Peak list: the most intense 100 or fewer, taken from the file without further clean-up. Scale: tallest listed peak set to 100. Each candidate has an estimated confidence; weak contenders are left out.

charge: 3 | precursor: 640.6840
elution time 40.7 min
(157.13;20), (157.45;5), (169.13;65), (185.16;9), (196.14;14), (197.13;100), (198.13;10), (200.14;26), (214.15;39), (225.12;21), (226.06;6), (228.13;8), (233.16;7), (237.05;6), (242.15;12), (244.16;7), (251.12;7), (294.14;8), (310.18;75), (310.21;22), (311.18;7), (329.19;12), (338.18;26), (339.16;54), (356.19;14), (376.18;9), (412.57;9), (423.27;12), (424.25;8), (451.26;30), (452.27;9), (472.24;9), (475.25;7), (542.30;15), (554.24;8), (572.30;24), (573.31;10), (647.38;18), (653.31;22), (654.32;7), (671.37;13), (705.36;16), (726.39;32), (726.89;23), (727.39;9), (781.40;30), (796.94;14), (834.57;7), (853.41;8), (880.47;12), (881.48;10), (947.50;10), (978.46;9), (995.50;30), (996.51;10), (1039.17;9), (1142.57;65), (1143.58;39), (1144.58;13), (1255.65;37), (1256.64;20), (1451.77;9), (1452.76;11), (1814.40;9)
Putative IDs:
1) QINIPVIFDVKVEDYK (99%)
Formula: C90H142N20O26 | Error: -5.3 ppm | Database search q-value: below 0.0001 | Species: Flavobacterium johnsoniae | Measured neutral mass: 1919.030 Da
Peaks accounted for: internal PV-CO = 169.13, internal PV = 197.13, internal PV isotope = 198.13, internal IN-CO = 200.14, a2 = 214.15, b2-NH3 = 225.12, internal IN = 228.13, b2 = 242.15, y2 = 310.18, internal IPV = 310.21, y2 isotope = 311.18, b3-H2O = 338.18, b3-NH3 = 339.16, b3 = 356.19, internal IFD = 376.18, internal NIPV = 424.25, b4-H2O = 451.26, b4-H2O isotope = 452.27, internal KVED = 472.24, internal VIFD = 475.25, y4 = 554.24, internal PVIFD = 572.30, internal PVIFD isotope = 573.31, b6-H2O = 647.38, y5 = 653.31, y5 isotope = 654.32, internal PVIFDV = 671.37, y12²⁺ = 726.39, y12²⁺ isotope = 726.89, y12²⁺ 2nd isotope = 727.39, y6 = 781.40, b14-H2O²⁺ = 796.94, y7 = 880.47, y7 isotope = 881.48, y8-NH3 = 978.46, y8 = 995.50, y9 = 1142.57, y9 isotope = 1143.58, y9 2nd isotope = 1144.58, y10 = 1255.65, y10 isotope = 1256.64, y12 = 1451.77

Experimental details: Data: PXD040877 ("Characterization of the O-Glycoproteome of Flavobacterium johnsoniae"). Taxon: Flavobacterium johnsoniae UW101. Sample details: strain: UW101; material: soluble fraction; extract: SDS-PAGE gel bands, trypsin digest. The digesting enzyme was trypsin. Spectrometer: Orbitrap Fusion Lumos.